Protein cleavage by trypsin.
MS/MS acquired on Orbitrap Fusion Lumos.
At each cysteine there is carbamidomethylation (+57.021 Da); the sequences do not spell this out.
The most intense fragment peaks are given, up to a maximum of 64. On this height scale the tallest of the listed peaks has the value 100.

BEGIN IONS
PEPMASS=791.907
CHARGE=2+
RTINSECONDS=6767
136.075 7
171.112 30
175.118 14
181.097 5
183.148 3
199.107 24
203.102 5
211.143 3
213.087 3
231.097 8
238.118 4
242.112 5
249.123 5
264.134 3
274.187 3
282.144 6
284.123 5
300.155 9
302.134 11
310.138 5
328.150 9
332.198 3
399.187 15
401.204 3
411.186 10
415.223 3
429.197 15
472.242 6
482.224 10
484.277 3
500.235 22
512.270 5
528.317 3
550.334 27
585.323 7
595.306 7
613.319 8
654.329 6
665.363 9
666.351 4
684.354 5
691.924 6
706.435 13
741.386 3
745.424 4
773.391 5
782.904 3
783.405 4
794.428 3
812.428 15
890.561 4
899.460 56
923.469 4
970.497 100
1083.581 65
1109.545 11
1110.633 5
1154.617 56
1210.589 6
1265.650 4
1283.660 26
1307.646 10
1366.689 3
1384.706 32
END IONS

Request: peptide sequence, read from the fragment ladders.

The neutral mass calculated from the precursor m/z 791.907 and charge 2+ is 1581.799 Da.

y series from the C-terminal end, starting value H2O + H+ (19.018):
y1 175.118: +156.100 = R
y2 274.187: +99.069 = V
y4 550.334: +276.147 = a gap, perhaps L/I + Y
y5 665.363: +115.029 = D
y6 812.428: +147.065 = F
y7 899.460: +87.032 = S
y8 970.497: +71.037 = A
y9 1083.581: +113.084 = L/I
y10 1154.617: +71.036 = A
y11 1283.660: +129.043 = E
y12 1384.706: +101.046 = T
From the final y ion to the full peptide (MH+): 198.10 = a gap, perhaps P + T

Here is the b series, read from the N-terminus and starting from a proton (1.007):
b2 199.107: +198.100 = a gap, perhaps P + T
b3 300.155: +101.048 = T
b4 429.197: +129.042 = E
b5 500.235: +71.038 = A
b6 613.319: +113.084 = L/I
b7 684.354: +71.035 = A

Result: <198.100>TEALASFD<276.147>VR, incomplete where a mass is shown. Leu and Ile weigh the same, so both are written L.

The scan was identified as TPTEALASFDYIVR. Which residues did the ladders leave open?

198.100: TP, 198.100 by calculation
276.147: YI, 276.147 by calculation
Total: 1581.804 Da calculated, 1581.799 Da from the precursor.

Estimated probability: 0.99
Marked peaks:
| m/z | ion |
|---|---|
| 136.075 | Y immonium |
| 171.112 | a2 |
| 175.118 | y1 |
| 181.097 | b2-H2O |
| 199.107 | b2 |
| 203.102 | int. TE-CO |
| 213.087 | int. TE-H2O |
| 231.097 | int. TE |
| 274.187 | y2 |
| 282.144 | b3-H2O |
| 284.123 | int. TEA-H2O |
| 300.155 | b3 |
| 302.134 | int. TEA |
| 310.138 | int. PTE-H2O |
| 328.150 | int. PTE |
| 399.187 | int. PTEA |
| 401.204 | a4 |
| 411.186 | b4-H2O |
| 429.197 | b4 |
| 472.242 | a5 |
| 482.224 | b5-H2O |
| 500.235 | b5 |
| 512.270 | int. PTEAL |
| 550.334 | y4 |
| 585.323 | a6 |
| 595.306 | b6-H2O |
| 613.319 | b6 |
| 665.363 | y5 |
| 684.354 | b7 |
| 741.386 | y13^2 |
| 782.904 | precursor-H2O^2 |
| 783.405 | precursor-H2O^2+i |
| 812.428 | y6 |
| 899.460 | y7 |
| 970.497 | y8 |
| 1083.581 | y9 |
| 1154.617 | y10 |
| 1265.650 | y11-H2O |
| 1283.660 | y11 |
| 1366.689 | y12-H2O |
| 1384.706 | y12 |